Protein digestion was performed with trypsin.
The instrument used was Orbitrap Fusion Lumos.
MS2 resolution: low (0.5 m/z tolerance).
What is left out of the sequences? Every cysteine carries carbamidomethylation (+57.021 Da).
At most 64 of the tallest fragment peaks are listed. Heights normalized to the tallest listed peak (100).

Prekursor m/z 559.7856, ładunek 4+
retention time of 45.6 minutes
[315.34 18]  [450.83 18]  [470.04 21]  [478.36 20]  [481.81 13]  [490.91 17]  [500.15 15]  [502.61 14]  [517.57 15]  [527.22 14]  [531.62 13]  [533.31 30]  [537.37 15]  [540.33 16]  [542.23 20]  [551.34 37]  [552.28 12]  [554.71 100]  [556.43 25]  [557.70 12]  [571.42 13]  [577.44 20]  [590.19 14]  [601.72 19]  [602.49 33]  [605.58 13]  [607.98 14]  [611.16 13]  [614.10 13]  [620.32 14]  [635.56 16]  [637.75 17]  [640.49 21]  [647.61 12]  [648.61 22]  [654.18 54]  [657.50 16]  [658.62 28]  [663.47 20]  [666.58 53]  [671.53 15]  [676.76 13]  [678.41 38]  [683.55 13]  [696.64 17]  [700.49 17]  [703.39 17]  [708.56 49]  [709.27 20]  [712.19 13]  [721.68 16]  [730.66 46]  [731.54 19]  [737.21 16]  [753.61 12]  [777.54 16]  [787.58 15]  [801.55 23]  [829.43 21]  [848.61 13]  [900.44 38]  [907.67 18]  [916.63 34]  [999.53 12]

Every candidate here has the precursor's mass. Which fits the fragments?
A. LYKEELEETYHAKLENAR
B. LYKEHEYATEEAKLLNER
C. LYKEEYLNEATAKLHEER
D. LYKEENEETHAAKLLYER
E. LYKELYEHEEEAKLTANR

Answer: A
Matches among the b and y ions: 16 for A, 11 for B, 12 for C, 12 for D and 7 for E.

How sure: 99%
Matched peaks: {"y5": 602.49, "y6": 730.66, "y7": 801.55, "y9++": 551.34, "y11++": 666.58, "y13++": 787.58, "y15++": 916.63, "y16+++": 654.18, "y17+++": 708.56, "b5": 663.47, "y6 M+1": 731.54}